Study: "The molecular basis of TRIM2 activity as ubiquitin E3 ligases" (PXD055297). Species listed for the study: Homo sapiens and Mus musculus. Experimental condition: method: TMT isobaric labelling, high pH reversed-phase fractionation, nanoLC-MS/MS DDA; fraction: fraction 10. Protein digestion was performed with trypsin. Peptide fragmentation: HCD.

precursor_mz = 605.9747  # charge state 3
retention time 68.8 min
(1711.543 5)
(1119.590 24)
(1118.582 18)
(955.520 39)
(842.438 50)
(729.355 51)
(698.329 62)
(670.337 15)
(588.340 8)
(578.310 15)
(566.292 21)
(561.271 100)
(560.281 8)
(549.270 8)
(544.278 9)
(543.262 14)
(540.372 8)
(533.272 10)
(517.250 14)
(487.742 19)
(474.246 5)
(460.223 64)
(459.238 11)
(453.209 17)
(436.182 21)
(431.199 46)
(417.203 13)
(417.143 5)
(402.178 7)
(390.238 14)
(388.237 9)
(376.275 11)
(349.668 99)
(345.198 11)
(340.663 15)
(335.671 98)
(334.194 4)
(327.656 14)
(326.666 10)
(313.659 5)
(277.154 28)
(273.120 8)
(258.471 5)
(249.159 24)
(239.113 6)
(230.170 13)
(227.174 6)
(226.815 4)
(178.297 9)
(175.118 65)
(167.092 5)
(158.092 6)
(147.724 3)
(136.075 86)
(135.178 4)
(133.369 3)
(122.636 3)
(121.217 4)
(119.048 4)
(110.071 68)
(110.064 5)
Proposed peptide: [TMT6plex]-DDTHYLLYIYDR
Probability correct: 99%
Close rivals: none close
Molecular formula: C81[13C]4H123N18[15N]O25 | Calculated mass: 1814.9042 Da | Bonds covered: 10 of 11 | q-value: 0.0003 | Protein match: Exosome complex component 10 (Exosc10, P56960) | Protein positions: 439-450 | Organism: Mus musculus | Precursor neutral mass: 1814.902 Da | Order not shown by the fragments: Y10-D11
Fragment matches: b(3) 561.271; b(4)++ 349.668; immonium Y 136.075; immonium H 110.071; y(1) 175.118; b(2) 460.223; b(4) 698.329; y(5) 729.355; y(6) 842.438; b(5)++ 431.199; y(7) 955.520; int(YL) 277.154; y(8) 13C 1119.590; int(YL-CO) 249.159; y(4) 566.292; y(3)-NH3 436.182; b(6)++ 487.742; y(8) 1118.582; y(3) 453.209; y(10)-NH3++ 670.337; b(4)-H2O++ 340.663; b(3)-H2O 543.262; int(YLL) 390.238; tag ion 230.170; b(1) 345.198; a(3) 533.272; b(7)++ 544.278; y(2)-NH3 273.120; y(4)-NH3 549.270; int(THY) 402.178; y(1)-NH3 158.092; int(LL) 227.174; int(TH) 239.113